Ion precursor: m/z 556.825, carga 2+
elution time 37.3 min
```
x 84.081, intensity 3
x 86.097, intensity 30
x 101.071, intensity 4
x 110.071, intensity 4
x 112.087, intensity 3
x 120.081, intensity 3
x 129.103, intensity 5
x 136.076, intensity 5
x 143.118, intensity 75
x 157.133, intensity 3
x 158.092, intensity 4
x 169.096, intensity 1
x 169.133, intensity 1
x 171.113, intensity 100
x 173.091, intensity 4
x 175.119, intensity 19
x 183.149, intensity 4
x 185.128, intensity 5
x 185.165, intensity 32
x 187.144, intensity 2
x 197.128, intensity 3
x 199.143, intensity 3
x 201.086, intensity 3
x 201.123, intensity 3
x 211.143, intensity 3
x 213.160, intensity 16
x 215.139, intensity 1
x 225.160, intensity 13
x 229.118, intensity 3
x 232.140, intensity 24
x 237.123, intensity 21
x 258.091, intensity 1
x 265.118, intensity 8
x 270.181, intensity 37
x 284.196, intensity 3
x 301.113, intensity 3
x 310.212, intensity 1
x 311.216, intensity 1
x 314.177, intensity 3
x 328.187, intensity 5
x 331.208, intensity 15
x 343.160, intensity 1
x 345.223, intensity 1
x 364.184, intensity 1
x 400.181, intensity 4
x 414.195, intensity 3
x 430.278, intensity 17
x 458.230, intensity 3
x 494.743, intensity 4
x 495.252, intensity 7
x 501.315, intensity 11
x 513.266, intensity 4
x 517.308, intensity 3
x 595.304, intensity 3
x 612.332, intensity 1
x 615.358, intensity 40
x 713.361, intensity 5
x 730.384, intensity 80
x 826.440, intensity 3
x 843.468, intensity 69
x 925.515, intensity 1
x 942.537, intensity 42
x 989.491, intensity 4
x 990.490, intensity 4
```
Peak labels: 175.119: y1+; 232.140: y2+; 331.208: y3+; 430.278: y4+; 501.315: y5+; 615.358: y6+; 730.384: y7+; 843.468: y8+; 942.537: y9+; 171.113: b2+; 270.181: b3+; 612.332: b6+; 158.092: y1-NH3+; 713.361: y7-NH3+; 826.440: y8-NH3+; 925.515: y9-NH3+; 595.304: b6-NH3+; 143.118: a2+; 185.165: internal VL-CO; 199.143: internal VV; 201.123: internal LD-CO; 213.160: internal VL; 229.118: internal LD; 301.113: internal DNA; 328.187: internal VLD; 343.160: internal LDN; 400.181: internal DNAV; 86.097: imm L/I; 112.087: imm R-NH3
Potential peptides:
1) AVVLDNAVVGR (99%)
Mods: none
Formula: C48H85N15O15
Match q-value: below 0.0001
From protein: Glucose-1-phosphate adenylyltransferase (glgC, Q0RH38)
Measured neutral mass: 1111.635 Da

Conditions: Sample from Frankia alni ACN14a. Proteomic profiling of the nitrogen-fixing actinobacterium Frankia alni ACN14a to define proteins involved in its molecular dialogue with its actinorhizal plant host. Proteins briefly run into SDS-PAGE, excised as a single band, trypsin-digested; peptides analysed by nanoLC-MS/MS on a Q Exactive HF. Protein digestion was performed with trypsin.